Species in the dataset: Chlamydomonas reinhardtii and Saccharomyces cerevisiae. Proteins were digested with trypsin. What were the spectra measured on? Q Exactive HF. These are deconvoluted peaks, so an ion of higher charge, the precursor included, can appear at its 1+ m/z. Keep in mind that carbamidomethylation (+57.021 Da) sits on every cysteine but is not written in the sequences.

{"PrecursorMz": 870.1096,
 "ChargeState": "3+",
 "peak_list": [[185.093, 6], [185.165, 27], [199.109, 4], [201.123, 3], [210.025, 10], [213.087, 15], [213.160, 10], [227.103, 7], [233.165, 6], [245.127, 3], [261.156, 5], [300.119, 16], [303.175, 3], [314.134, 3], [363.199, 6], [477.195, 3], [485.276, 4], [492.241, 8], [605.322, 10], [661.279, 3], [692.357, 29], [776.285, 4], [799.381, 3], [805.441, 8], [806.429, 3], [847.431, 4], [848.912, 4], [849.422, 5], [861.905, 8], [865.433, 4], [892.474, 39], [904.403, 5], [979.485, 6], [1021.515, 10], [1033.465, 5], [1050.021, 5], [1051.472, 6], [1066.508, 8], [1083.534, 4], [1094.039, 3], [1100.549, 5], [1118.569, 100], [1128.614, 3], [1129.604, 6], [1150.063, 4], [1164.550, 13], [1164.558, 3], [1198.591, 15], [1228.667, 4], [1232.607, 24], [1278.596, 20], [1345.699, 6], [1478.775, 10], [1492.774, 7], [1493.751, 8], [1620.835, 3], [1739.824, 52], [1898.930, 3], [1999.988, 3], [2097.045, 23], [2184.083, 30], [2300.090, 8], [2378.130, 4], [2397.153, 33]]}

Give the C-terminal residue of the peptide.
Arginine (R).

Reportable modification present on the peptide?
No, none to report.

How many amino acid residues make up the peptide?
It has 23 residues.

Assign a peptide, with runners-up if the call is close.
#1 IVPDSPTYDKFLNPESLSLETSR - 99%

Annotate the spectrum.
internal SP at 185.093 | a2 at 185.165 | internal PT at 199.109 | internal SL at 201.123 | internal PD at 213.087 | b2 at 213.160 | internal PE at 227.103 | y2-NH3 at 245.127 | internal PDS at 300.119 | internal PES at 314.134 | y3 at 363.199 | internal PTYD at 477.195 | y4 at 492.241 | y5 at 605.322 | internal PDSPTY at 661.279 | y6 at 692.357 | y7 at 805.441 | y8 at 892.474 | y9 at 1021.515 | y19-H2O^2 at 1083.534 | y10-H2O at 1100.549 | y10 at 1118.569 | y20^2 at 1150.063 | y21^2 at 1198.591 | y11 at 1232.607 | y12 at 1345.699 | y13 at 1492.774 | y16 at 1898.930 | y17 at 1999.988 | y18 at 2097.045 | y19 at 2184.083 | y21-H2O at 2378.130

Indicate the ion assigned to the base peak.
The peak at m/z 1118.569 is the ion y10, which here means the last 10 residues (PESLSLETSR), charge 1+.